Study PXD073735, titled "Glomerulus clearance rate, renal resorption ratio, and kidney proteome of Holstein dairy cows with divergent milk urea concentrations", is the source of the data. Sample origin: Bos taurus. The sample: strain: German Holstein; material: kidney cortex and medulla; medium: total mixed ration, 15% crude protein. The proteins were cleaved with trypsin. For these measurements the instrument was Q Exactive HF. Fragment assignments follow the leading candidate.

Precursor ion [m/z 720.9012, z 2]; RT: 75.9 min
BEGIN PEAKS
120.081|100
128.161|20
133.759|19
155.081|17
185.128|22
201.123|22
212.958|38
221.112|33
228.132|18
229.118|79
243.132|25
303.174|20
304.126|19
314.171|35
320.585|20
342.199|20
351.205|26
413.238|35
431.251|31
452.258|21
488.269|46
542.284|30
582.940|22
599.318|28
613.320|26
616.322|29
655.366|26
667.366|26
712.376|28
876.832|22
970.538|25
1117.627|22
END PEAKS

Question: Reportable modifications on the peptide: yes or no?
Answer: None.

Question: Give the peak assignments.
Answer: y2+ (221.112); y4+ (431.251); y5+ (488.269); y6+ (616.322); y10+ (970.538); b2+ (229.118); b3+ (342.199); b5+ (542.284); b6+ (655.366); y4-H2O+ (413.238); a2+ (201.123); precursor-NH3++ (712.376); int(GP) (155.081); int(AI) (185.128); int(VQ) (228.132); int(EI) (243.132); int(IEA) (314.171)

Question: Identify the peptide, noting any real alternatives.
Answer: VEIEAIAVQGPLTT (prob. 0.99)